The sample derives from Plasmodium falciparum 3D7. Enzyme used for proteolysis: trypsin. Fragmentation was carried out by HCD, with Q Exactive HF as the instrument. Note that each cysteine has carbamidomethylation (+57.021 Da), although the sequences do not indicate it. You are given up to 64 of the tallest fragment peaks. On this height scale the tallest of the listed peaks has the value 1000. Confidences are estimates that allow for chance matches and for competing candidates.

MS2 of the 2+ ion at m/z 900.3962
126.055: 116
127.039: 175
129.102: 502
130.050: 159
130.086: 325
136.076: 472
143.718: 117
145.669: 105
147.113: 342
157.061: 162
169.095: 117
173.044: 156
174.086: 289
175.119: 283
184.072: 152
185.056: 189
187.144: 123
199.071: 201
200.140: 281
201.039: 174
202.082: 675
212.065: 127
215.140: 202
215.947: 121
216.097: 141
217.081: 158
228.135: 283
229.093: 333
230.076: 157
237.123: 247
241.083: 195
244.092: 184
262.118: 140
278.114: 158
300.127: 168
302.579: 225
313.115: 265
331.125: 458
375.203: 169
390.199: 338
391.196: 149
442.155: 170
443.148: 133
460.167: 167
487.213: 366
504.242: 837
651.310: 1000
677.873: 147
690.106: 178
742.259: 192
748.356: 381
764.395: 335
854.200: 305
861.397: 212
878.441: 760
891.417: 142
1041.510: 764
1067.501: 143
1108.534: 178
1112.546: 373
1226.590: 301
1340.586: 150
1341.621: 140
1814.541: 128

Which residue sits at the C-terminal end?
Lysine, K.

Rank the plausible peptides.
NSEENNAYNLFNNEK - 99%

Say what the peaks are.
y1-H2O 129.102, y1-NH3 130.086, imm(Y) 136.076, y1 147.113, a2 174.086, b2-H2O 184.072, b2-NH3 185.056, internal SE-H2O 199.071, internal NL-CO 200.140, b2 202.082, internal EN-CO 216.097, internal SE 217.081, internal NL 228.135, internal NN 229.093, internal EN 244.092, internal FN 262.118, internal YN 278.114, b3-H2O 313.115, b3 331.125, internal NLF 375.203, y3 390.199, internal YNL 391.196, b4-H2O 442.155, b4-NH3 443.148, b4 460.167, y4-NH3 487.213, y4 504.242, y5 651.310, b7-NH3 742.259, y6 764.395, y7-NH3 861.397, y7 878.441, y8 1041.510, y9 1112.546, y10 1226.590

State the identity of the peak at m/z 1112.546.
The peak at m/z 1112.546 is y9: the last 9 residues (AYNLFNNEK), charge 1+.

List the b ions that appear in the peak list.
b2, b3 and b4.

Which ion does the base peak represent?
The peak at m/z 651.310 comes from y5, that is, the last 5 residues (FNNEK), charge 1+.

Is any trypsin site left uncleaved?
No, none.